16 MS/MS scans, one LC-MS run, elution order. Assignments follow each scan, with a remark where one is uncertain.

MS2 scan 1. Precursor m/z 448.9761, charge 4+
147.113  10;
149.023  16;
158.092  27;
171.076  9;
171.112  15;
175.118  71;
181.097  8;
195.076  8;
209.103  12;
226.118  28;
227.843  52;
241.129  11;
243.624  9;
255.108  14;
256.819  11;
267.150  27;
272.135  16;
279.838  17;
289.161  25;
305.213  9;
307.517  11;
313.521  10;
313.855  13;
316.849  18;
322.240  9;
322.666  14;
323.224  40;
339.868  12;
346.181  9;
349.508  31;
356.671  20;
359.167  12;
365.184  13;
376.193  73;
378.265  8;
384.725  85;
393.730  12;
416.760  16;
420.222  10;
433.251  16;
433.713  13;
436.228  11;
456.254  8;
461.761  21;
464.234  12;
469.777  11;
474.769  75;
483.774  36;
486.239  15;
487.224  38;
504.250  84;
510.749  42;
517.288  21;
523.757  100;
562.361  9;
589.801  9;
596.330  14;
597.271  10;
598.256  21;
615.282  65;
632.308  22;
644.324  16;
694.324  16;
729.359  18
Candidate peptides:
* [TMTpro]-TRHS[Phospho]PTPQQSNR: 95%
* [TMTpro]-T[Phospho]RHSPTPQQSNR: 5%
Positional isomers that this scan does not fully resolve.
Modifications: a TMTpro tag on the N-terminus and phosphorylation on S4; Molecular formula: C64[13C]7H119N24[15N]2O26P; Bond coverage: 8 of 11; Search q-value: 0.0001; Precursor neutral mass: 1791.875 Da
Assignments, taking the likeliest candidate:
y1	175.118
y2	289.161
y3	376.193
y4	504.250
y5	632.308
y6	729.359
y6++	365.184
y8++	464.234
b2	562.361
b4++	433.713
y1-NH3	158.092
y2-NH3	272.135
y3-NH3	359.167
y4-H2O	486.239
y4-NH3	487.224
y4-H2O++	243.624
y5-NH3	615.282
y6-NH3++	356.671
b4-H3PO4++	384.725
b5-H3PO4++	433.251
b6-H3PO4++	483.774
b6-H2O++	523.757
b8-H3PO4++	596.330
a1	378.265
int. PQ	226.118
cleaved tag	305.213

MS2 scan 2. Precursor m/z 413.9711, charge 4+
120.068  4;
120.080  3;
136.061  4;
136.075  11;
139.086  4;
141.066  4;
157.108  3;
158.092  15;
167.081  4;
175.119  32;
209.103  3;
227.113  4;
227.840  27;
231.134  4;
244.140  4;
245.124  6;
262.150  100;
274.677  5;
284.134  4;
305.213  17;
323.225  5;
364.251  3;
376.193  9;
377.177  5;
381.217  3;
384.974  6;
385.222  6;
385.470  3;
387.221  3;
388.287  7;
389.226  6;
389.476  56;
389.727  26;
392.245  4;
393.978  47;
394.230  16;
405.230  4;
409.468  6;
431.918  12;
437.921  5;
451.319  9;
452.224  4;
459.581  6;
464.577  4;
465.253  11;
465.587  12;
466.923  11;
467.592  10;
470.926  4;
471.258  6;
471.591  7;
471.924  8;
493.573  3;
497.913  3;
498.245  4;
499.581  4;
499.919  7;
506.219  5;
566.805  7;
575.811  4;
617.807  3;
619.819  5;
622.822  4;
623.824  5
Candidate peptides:
* [TMTpro]-SRS[Phospho]K[TMTpro]EDSR: 90%
* [TMTpro]-S[Phospho]RSK[TMTpro]EDSR: 5%
Positional isomers that this scan does not fully resolve.
Modifications: a TMTpro tag on the N-terminus, phosphorylation on S3 and a TMTpro tag on K4; Molecular formula: C52[13C]14H116N17[15N]4O25P; Bond coverage: 6 of 7; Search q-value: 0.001; Precursor neutral mass: 1651.855 Da
Assignments, taking the likeliest candidate:
y1	175.119
y2	262.150
y3	377.177
y4	506.219
b1	392.245
b2++	274.677
b6+++	464.577
y1-H2O	157.108
y1-NH3	158.092
y2-H2O	244.140
y2-NH3	245.124
a1	364.251
precursor-H3PO4++++	389.476
precursor-H2O++++	409.468
cleaved tag	305.213
precursor-H3PO4++++ isotope	389.727

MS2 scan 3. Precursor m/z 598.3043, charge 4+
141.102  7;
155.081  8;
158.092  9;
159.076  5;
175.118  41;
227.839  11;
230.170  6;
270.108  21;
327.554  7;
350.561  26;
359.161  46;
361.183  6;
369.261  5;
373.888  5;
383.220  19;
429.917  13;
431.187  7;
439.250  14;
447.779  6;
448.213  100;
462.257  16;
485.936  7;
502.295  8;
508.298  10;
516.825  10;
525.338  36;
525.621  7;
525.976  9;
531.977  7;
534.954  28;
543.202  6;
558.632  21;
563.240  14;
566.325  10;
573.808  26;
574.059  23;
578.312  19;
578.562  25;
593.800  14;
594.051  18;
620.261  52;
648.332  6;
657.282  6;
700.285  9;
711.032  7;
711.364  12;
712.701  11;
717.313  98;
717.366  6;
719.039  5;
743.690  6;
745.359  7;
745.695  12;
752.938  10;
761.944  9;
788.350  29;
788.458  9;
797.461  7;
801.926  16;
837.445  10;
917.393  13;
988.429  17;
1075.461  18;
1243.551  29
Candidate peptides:
* [TMTpro]-K[TMTpro]SRS[Phospho]PASAEAPGDSGER: 95%
Modifications: a TMTpro tag on the N-terminus, a TMTpro tag on K1 and phosphorylation on S4; Molecular formula: C83[13C]14H163N26[15N]4O37P; Bond coverage: 13 of 16; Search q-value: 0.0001; Precursor neutral mass: 2389.188 Da
Assignments:
y1	175.118
y3	361.183
y4	448.213
y5	563.240
y6	620.261
y7	717.313
y7++	359.161
y8	788.350
y9	917.393
y10	988.429
y11	1075.461
y13	1243.551
b1++	369.261
b3+++	327.554
b4+++	383.220
b6+++	439.250
b9++	801.926
b9+++	534.954
b10++	837.445
b10+++	558.632
b13+++	648.332
y1-NH3	158.092
y4-NH3	431.187
y7-NH3	700.285
b4-H3PO4++	525.338
b9-H3PO4++	752.938
b10-H3PO4++	788.458
precursor-H3PO4++++	573.808
precursor-H2O++++	593.800
precursor-NH3++++	594.051
int. PG	155.081
int. AS	159.076
int. PGD	270.108
int. PGDSGE	543.202
precursor-H3PO4++++ isotope	574.059

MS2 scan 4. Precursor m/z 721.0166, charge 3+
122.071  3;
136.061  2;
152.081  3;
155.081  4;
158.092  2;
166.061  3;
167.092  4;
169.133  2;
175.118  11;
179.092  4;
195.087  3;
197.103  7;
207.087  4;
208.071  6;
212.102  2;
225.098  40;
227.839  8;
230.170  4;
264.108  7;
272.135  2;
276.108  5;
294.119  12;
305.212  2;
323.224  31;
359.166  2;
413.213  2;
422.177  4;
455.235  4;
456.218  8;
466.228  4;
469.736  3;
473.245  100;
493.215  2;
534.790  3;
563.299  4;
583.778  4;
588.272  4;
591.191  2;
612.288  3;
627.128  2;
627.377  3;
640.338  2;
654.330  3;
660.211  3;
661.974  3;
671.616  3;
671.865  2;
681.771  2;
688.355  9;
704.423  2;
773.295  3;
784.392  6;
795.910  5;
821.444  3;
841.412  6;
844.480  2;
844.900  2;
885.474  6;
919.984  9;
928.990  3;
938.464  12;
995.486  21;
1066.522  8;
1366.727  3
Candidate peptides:
* [TMTpro]-SHSQAS[Phospho]LAGPGPVDPSNR: 65%
* [TMTpro]-SHS[Phospho]QASLAGPGPVDPSNR: 15%
* [TMTpro]-S[Phospho]HSQASLAGPGPVDPSNR: 10%
Positional isomers that this scan does not fully resolve.
Precursor neutral mass: 2160.028 Da
Assignments, taking the likeliest candidate:
y1	175.118
y4	473.245
y5	588.272
y7	784.392
y8	841.412
y9	938.464
y9++	469.736
y10	995.486
y11	1066.522
b8++	583.778
b9++	612.288
b14++	844.900
y1-NH3	158.092
y2-NH3	272.135
y3-NH3	359.166
y4-H2O	455.235
y4-NH3	456.218
b8-H3PO4++	534.790
b9-H3PO4++	563.299
b11-H3PO4++	640.338
b14-H3PO4++	795.910
precursor-H3PO4+++	688.355
int. GP	155.081
int. HS-CO	197.103
int. HS-H2O	207.087
int. GPG	212.102
int. HS	225.098
int. PGPVD	466.228
cleaved tag	305.212

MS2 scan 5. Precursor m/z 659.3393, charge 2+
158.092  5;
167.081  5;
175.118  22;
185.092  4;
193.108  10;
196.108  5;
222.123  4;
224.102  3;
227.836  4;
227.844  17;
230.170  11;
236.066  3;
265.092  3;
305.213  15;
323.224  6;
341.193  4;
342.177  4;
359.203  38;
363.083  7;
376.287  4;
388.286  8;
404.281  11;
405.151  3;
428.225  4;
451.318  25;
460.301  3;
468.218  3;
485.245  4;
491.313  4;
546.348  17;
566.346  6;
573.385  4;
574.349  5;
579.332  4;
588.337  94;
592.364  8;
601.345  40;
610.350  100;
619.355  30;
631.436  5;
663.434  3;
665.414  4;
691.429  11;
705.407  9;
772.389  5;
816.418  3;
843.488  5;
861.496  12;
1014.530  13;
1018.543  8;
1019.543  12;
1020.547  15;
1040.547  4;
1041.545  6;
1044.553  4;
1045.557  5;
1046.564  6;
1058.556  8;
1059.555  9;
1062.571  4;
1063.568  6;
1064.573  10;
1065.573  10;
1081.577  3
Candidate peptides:
* [TMTpro]-VSTVTS[Phospho]PSR: 98%
Modifications: a TMTpro tag on the N-terminus and phosphorylation on S6; Molecular formula: C46[13C]7H94N13[15N]2O21P; Bond coverage: 6 of 8; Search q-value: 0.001; Precursor neutral mass: 1316.664 Da
Assignments:
y1	175.118
y3	359.203
b1	404.281
b2	491.313
b3	592.364
b4	691.429
y1-NH3	158.092
y3-H2O	341.193
y3-NH3	342.177
y4-H3PO4	428.225
y8-H3PO4	816.418
b3-H2O	574.349
b6-H3PO4	861.496
a1	376.287
a4	663.434
precursor-H3PO4++	610.350
cleaved tag	305.213

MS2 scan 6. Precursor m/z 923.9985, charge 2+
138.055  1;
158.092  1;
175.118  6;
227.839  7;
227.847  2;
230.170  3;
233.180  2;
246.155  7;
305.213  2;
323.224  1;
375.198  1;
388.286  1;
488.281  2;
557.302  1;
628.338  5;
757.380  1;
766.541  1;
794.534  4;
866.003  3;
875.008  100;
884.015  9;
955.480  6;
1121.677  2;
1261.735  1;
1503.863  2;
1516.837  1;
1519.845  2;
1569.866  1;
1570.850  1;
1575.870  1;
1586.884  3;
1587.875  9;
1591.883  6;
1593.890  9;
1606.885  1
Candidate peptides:
* [TMTpro]-GK[TMTpro]PTEAS[Phospho]IEAR: 99%
Modifications: a TMTpro tag on the N-terminus, a TMTpro tag on K2 and phosphorylation on S7; Molecular formula: C64[13C]14H134N17[15N]4O27P; Bond coverage: 6 of 10; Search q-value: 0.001; Precursor neutral mass: 1845.982 Da
Assignments:
y1	175.118
y2	246.155
y3	375.198
y4	488.281
b2	794.534
b5	1121.677
y1-NH3	158.092
y5-H3PO4	557.302
y6-H3PO4	628.338
y7-H3PO4	757.380
y9-H3PO4	955.480
b7-H3PO4	1261.735
b9-H3PO4	1503.863
a2	766.541
precursor-H3PO4++	875.008
cleaved tag	305.213

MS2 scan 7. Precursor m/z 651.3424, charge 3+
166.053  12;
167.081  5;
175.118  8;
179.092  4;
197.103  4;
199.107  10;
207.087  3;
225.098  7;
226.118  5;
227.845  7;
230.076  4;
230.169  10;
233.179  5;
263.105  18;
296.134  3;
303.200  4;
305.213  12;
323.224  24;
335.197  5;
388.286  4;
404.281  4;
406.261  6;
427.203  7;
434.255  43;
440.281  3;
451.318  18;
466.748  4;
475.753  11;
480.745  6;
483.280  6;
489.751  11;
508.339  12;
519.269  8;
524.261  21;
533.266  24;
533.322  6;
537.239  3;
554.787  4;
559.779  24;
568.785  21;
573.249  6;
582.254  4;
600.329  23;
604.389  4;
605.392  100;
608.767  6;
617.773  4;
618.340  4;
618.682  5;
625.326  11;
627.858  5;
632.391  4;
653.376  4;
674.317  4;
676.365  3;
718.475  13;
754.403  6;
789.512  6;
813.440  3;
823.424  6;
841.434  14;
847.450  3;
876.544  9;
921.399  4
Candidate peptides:
* [TMTpro]-EPS[Phospho]PGSHSALPGK[TMTpro]: 98%
Modifications: a TMTpro tag on the N-terminus, phosphorylation on S3 and a TMTpro tag on K13; Molecular formula: C70[13C]14H137N18[15N]4O28P; Bond coverage: 8 of 12; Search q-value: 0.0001; Precursor neutral mass: 1951.005 Da
Assignments:
y1	451.318
y2	508.339
y3	605.392
y3++	303.200
y4	718.475
y5	789.512
y6	876.544
y10++	627.858
b1	434.255
b8++	582.254
b9++	617.773
b10++	674.317
b3-H3PO4	600.329
b5-H3PO4	754.403
b6-H3PO4	841.434
b6-H2O	921.399
b7-H3PO4++	489.751
b8-H3PO4++	533.266
b8-H2O++	573.249
b9-H3PO4++	568.785
b9-H2O++	608.767
b10-H3PO4++	625.326
a1	406.261
precursor-H3PO4+++	618.682
int. SH-CO	197.103
int. SH-H2O	207.087
int. SH	225.098
int. HSA	296.134
int. PGSHSA	537.239
cleaved tag	305.213

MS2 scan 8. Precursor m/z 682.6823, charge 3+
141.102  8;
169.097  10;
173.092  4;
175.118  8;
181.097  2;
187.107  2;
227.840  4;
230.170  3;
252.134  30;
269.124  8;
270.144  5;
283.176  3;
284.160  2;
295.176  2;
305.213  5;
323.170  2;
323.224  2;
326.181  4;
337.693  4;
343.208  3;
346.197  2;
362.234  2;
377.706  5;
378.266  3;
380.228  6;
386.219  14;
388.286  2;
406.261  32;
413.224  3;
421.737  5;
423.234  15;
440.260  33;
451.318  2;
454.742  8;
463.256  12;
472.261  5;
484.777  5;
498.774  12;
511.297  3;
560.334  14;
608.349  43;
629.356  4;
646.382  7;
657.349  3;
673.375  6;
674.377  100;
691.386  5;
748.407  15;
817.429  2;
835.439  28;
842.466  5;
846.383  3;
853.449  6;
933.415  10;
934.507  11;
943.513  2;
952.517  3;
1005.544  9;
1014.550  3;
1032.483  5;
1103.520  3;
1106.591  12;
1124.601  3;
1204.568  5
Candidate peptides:
* [TMTpro]-TPGNPATAVSGT[Phospho]PAPPAR: 99%
Modifications: a TMTpro tag on the N-terminus and phosphorylation on T12; Molecular formula: C79[13C]7H142N23[15N]2O30P; Bond coverage: 13 of 17; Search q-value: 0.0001; Precursor neutral mass: 2045.025 Da
Assignments:
y1	175.118
y3	343.208
y4	440.260
y5	511.297
y6	608.349
y8	846.383
y9	933.415
y10	1032.483
y11	1103.520
y12	1204.568
b1	406.261
b3	560.334
b4	674.377
b6	842.466
b7	943.513
b8	1014.550
y3-NH3	326.181
y4-NH3	423.234
y7-H3PO4	691.386
y7-H3PO4++	346.197
y8-H3PO4	748.407
y9-H3PO4	835.439
y10-H3PO4	934.507
y11-H3PO4	1005.544
y12-H3PO4	1106.591
b4-NH3	657.349
a1	378.266
a4	646.382
int. PA-CO	141.102
int. PA	169.097
int. AT	173.092
int. VS	187.107
int. PAT-H2O	252.134
int. PGN	269.124
int. PAT	270.144
cleaved tag	305.213

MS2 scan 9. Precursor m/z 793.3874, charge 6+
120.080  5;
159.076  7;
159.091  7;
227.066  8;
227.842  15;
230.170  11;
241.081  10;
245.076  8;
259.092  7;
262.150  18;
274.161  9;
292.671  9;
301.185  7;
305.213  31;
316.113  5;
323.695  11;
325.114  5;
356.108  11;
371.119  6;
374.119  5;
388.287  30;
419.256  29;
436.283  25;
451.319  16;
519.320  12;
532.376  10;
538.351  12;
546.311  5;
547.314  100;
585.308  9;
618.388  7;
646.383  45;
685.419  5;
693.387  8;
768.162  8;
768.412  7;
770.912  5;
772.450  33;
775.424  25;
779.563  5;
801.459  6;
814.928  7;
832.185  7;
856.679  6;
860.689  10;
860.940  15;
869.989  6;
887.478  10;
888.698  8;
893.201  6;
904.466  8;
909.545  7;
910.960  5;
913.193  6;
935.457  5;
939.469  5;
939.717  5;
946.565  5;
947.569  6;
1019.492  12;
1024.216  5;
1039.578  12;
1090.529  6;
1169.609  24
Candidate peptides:
* [TMTpro]-NQVEEDAEDS[Phospho]GEADDEEK[TMTpro]PEIHK[TMTpro]PGQNSFSK[TMTpro]: 85%
* other: 15%
Modifications: a TMTpro tag on the N-terminus, phosphorylation on S10, a TMTpro tag on K18, a TMTpro tag on K23 and a TMTpro tag on K31; Molecular formula: C174[13C]28H317N44[15N]8O76P; Bond coverage: 11 of 30; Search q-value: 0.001; Precursor neutral mass: 4754.281 Da
Assignments:
y1	451.319
y2	538.351
y3	685.419
y4	772.450
b1	419.256
b2	547.314
b3	646.383
b4	775.424
b5	904.466
b6	1019.492
b7	1090.529
a2	519.320
a3	618.388
int. ED-H2O	227.066
int. EE-H2O	241.081
int. ED	245.076
int. EE	259.092
int. EDA	316.113
int. EED-H2O	356.108
int. EED	374.119
int. PEIHK[TMTpro]	909.545
F immonium	120.080
cleaved tag	305.213

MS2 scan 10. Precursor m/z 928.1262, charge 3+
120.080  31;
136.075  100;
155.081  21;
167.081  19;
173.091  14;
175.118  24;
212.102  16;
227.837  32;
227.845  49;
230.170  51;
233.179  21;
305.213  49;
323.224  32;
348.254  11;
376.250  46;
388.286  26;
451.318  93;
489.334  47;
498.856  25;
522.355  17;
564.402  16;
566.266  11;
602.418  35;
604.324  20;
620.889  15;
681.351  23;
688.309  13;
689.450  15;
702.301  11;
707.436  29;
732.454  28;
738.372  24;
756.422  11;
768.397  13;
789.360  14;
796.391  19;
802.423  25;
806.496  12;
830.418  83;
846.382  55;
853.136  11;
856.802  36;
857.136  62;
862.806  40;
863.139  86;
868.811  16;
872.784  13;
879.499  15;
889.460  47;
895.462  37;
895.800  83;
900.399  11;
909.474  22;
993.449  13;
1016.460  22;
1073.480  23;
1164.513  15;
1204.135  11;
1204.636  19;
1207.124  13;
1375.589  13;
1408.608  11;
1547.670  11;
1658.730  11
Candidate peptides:
* [TMTpro]-AIISS[Phospho]SDDS[Phospho]SDEDK[TMTpro]LK[TMTpro]: 35%
* [TMTpro]-AIISS[Phospho]SDDSS[Phospho]DEDK[TMTpro]LK[TMTpro]: 20%
* [TMTpro]-AIISSS[Phospho]DDS[Phospho]SDEDK[TMTpro]LK[TMTpro]: 15%
* [TMTpro]-AIISS[Phospho]S[Phospho]DDSSDEDK[TMTpro]LK[TMTpro]: 10%
* other: 20%
Positional isomers that this scan does not fully resolve.
Precursor neutral mass: 2781.357 Da
Assignments, taking the likeliest candidate:
y1	451.318
y2	564.402
y3++	498.856
y5++	620.889
b1	376.250
b2	489.334
b3	602.418
b4	689.450
y8-H3PO4++	756.422
a1	348.254
precursor-H3PO4+++	895.462
cleaved tag	305.213
precursor-H3PO4+++ isotope	895.800

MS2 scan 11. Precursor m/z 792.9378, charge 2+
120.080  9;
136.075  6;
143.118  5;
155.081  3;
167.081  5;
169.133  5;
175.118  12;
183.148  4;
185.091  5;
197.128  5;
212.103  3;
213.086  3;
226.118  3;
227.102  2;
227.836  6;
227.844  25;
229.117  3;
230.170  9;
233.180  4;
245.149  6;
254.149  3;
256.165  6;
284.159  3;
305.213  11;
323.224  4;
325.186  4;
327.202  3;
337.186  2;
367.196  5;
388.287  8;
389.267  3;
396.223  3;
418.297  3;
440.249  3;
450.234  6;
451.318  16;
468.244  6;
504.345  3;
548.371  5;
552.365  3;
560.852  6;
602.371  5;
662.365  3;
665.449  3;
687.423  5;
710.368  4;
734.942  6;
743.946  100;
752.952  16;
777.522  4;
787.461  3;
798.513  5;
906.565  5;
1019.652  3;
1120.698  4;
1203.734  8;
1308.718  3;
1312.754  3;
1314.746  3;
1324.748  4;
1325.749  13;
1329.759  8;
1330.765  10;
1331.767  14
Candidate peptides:
* [Acetyl]-AGIT[Phospho]TIEAVK[TMTpro]R: 99%
Modifications: acetylation on the N-terminus, phosphorylation on T4 and a TMTpro tag on K10; Molecular formula: C60[13C]7H119N16[15N]2O23P; Bond coverage: 6 of 10; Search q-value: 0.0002; Precursor neutral mass: 1583.861 Da
Assignments:
y1	175.118
y4	777.522
y5	906.565
y6	1019.652
y7	1120.698
y7++	560.852
b3	284.159
y8-H3PO4	1203.734
y8-H3PO4++	602.371
y10-H3PO4++	687.423
b4-H3PO4	367.196
b5-H3PO4	468.244
b7-H3PO4	710.368
a3	256.165
precursor-H3PO4++	743.946
cleaved tag	305.213

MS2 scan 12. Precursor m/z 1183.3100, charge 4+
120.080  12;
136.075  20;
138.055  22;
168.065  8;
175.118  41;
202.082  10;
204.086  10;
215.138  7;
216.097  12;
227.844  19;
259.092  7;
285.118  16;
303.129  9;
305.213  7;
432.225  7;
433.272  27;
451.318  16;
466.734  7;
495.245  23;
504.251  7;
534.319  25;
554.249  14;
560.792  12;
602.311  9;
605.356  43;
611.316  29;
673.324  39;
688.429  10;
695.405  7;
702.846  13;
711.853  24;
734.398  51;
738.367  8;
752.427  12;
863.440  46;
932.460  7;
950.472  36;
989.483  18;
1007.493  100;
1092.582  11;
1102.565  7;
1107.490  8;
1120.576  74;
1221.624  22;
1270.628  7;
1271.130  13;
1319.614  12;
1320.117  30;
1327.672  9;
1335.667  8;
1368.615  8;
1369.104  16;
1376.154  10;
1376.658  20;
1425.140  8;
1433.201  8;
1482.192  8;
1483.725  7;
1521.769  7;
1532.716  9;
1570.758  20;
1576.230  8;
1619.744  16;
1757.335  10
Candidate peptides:
* [TMTpro]-QTAEESGITNSASSTLLSEYNVTNNSVALRT[Phospho]PRT[Phospho]PASQDR: 60%
* [TMTpro]-QTAEESGITNSASSTLLSEYNVTNNS[Phospho]VALRTPRT[Phospho]PASQDR: 5%
* [TMTpro]-QTAEESGITNSASSTLLS[Phospho]EYNVTNNSVALRTPRT[Phospho]PASQDR: 5%
* other: 30%
Positional isomers that this scan does not fully resolve.
Precursor neutral mass: 4729.211 Da
Assignments, taking the likeliest candidate:
y1	175.118
y6	673.324
y9	1107.490
y9++	554.249
y23++	1368.615
y24++	1425.140
b1	433.272
b2	534.319
b3	605.356
b4	734.398
b5	863.440
b6	950.472
b7	1007.493
b8	1120.576
b9	1221.624
b10	1335.667
y23-H3PO4++	1319.614
y24-H3PO4++	1376.154
b6-H2O	932.460
b7-H2O	989.483
b8-H2O	1102.565
a8	1092.582
int. NS	202.082
int. IT	215.138
int. TN	216.097
int. EE	259.092
int. TNS-H2O	285.118
int. TNS	303.129
Y immonium	136.075
cleaved tag	305.213
y23-H3PO4++ isotope	1320.117
y24-H3PO4++ isotope	1376.658

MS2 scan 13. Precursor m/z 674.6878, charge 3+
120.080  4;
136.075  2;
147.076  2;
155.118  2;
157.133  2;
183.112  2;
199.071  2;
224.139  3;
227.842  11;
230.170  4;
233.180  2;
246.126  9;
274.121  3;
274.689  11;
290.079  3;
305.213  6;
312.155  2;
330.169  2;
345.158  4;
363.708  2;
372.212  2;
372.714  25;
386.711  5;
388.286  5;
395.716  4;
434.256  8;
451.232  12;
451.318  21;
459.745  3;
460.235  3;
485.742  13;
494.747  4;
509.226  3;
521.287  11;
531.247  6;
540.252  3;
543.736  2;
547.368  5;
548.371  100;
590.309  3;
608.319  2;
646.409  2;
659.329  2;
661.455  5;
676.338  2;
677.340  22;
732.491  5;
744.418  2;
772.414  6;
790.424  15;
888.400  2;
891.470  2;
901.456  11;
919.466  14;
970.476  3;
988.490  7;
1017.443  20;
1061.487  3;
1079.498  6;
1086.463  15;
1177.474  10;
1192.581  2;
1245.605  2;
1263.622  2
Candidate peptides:
* [TMTpro]-ESSS[Phospho]LEC[Carbamidomethyl]IAIPK[TMTpro]: 90%
* [TMTpro]-ESS[Phospho]SLEC[Carbamidomethyl]IAIPK[TMTpro]: 5%
Positional isomers that this scan does not fully resolve.
Modifications: a TMTpro tag on the N-terminus, phosphorylation on S4, carbamidomethylation on C7 and a TMTpro tag on K12; Molecular formula: C72[13C]14H147N16[15N]4O30PS; Bond coverage: 10 of 11; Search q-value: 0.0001; Precursor neutral mass: 2021.042 Da
Assignments, taking the likeliest candidate:
y1	451.318
y2	548.371
y2++	274.689
y3	661.455
y4	732.491
b1	434.256
b2	521.287
b3	608.319
b5	888.400
b6	1017.443
b7	1177.474
b3-H2O	590.309
b4-H3PO4	677.340
b5-H3PO4	790.424
b6-H3PO4	919.466
b7-H3PO4	1079.498
b8-H3PO4	1192.581
b9-H3PO4	1263.622
int. C[Carbamidomethyl]I-CO	246.126
int. C[Carbamidomethyl]I	274.121
int. EC[Carbamidomethyl]	290.079
int. C[Carbamidomethyl]IA	345.158
cleaved tag	305.213

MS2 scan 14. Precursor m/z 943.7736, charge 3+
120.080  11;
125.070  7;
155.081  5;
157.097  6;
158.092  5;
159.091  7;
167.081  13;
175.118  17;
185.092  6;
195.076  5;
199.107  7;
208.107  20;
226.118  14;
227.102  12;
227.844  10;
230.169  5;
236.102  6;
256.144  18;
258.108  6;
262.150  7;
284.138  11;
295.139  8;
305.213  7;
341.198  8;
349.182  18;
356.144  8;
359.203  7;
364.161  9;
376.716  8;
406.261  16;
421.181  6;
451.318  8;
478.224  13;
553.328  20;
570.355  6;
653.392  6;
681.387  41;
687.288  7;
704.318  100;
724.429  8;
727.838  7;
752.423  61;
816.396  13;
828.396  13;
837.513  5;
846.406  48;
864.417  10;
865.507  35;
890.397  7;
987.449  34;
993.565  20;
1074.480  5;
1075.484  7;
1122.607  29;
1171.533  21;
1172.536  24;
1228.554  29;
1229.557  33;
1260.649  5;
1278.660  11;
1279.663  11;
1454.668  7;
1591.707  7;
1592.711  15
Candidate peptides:
* [TMTpro]-TFQALQESS[Phospho]PQGPSPWPEESSR: 80%
* [TMTpro]-TFQALQES[Phospho]SPQGPSPWPEESSR: 20%
Positional isomers that this scan does not fully resolve.
Precursor neutral mass: 2828.299 Da
Assignments, taking the likeliest candidate:
y1	175.118
y2	262.150
y3	349.182
y4	478.224
y6	704.318
y7	890.397
y8	987.449
y9	1074.480
y10	1171.533
y11	1228.554
b1	406.261
b2	553.328
b3	681.387
b4	752.423
b5	865.507
b6	993.565
b7	1122.607
y1-NH3	158.092
y6-NH3	687.288
b9-H3PO4	1278.660
a3	653.392
a4	724.429
a5	837.513
int. GP	155.081
int. PS-CO	157.097
int. PS-H2O	167.081
int. PS	185.092
int. PE-CO	199.107
int. PQ	226.118
int. PE	227.102
int. PW-CO	256.144
int. QE	258.108
int. PW	284.138
int. PEE	356.144
F immonium	120.080
W immonium	159.091
cleaved tag	305.213
y9 isotope	1075.484
y10 isotope	1172.536
y11 isotope	1229.557
b9-H3PO4 isotope	1279.663

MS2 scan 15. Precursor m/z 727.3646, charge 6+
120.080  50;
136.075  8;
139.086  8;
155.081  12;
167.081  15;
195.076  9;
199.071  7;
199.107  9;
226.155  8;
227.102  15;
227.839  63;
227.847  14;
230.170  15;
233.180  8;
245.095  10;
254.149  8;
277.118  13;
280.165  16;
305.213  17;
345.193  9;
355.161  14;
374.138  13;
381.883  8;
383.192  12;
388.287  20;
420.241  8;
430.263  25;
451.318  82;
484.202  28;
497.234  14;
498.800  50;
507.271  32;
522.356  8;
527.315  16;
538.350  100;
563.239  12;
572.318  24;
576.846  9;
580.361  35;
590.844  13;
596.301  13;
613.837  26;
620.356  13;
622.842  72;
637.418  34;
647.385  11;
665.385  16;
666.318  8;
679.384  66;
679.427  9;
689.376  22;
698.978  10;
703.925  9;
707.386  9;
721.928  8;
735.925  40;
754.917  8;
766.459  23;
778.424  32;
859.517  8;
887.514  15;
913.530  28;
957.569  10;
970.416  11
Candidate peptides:
* [TMTpro]-K[TMTpro]SGDM[Oxidation]TLIPEQEPM[Oxidation]EIDS[Phospho]EPGVENVFEVSK[TMTpro]: 90%
Modifications: a TMTpro tag on the N-terminus, a TMTpro tag on K1, oxidation on M5, oxidation on M14, phosphorylation on S18 and a TMTpro tag on K30; Molecular formula: C167[13C]21H304N37[15N]6O67PS2; Bond coverage: 11 of 29; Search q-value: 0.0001; Precursor neutral mass: 4358.144 Da
Assignments:
y1	451.318
y2	538.350
y3	637.418
y4	766.459
y5	913.530
y11++	754.917
b4++	498.800
b5++	572.318
b6++	622.842
b7++	679.384
b8++	735.925
b6-H2O++	613.837
int. PG	155.081
int. PE-CO	199.107
int. PE	227.102
int. PM[Oxidation]	245.095
int. PGV	254.149
int. FE	277.118
int. PEQ	355.161
int. EPM[Oxidation]	374.138
int. EPGV	383.192
int. PEQE	484.202
int. PGVEN	497.234
int. PGVENV	596.301
F immonium	120.080
cleaved tag	305.213

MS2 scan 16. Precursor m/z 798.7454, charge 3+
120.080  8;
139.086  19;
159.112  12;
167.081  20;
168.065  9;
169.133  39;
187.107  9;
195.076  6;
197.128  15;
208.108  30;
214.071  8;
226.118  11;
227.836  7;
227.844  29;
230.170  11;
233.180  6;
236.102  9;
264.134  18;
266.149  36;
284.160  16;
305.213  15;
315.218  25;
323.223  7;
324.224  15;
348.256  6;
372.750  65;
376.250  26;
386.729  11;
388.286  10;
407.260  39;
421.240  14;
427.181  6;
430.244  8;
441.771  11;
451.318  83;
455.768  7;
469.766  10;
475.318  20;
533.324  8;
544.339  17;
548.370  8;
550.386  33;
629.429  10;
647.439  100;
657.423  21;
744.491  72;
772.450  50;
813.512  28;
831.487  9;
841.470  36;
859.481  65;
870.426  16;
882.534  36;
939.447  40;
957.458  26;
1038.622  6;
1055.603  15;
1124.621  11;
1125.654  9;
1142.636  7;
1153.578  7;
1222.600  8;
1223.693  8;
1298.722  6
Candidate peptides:
* [TMTpro]-AVS[Phospho]LDSPVSVGSS[Phospho]PPVK[TMTpro]: 95%
Modifications: a TMTpro tag on the N-terminus, phosphorylation on S3, phosphorylation on S13 and a TMTpro tag on K17; Molecular formula: C87[13C]14H172N20[15N]4O37P2; Bond coverage: 9 of 16; Precursor neutral mass: 2393.214 Da
Assignments:
y1	451.318
y2	550.386
y3	647.439
y3++	324.224
y4	744.491
y4++	372.750
b1	376.250
b2	475.318
b5	870.426
b6	957.458
b8	1153.578
y3-H2O	629.429
y5-H3PO4	813.512
y5-H3PO4++	407.260
b3-H3PO4	544.339
b4-H3PO4	657.423
b5-H3PO4	772.450
b6-H3PO4	859.481
b6-H2O	939.447
b8-H3PO4	1055.603
b9-H3PO4	1142.636
b9-H2O	1222.600
b11-H3PO4	1298.722
a1	348.256
int. VS-CO	159.112
int. PV-CO	169.133
int. VS	187.107
int. PV	197.128
int. SPV-H2O	266.149
int. SPV	284.160
cleaved tag	305.213

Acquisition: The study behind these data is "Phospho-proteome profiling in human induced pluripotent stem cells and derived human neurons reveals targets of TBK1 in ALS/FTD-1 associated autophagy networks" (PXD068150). Origin (species): Homo sapiens. Recorded for this sample: method: TMTpro 18-plex, Orbitrap HCD MS2. Protein cleavage by trypsin. Dissociation method: HCD.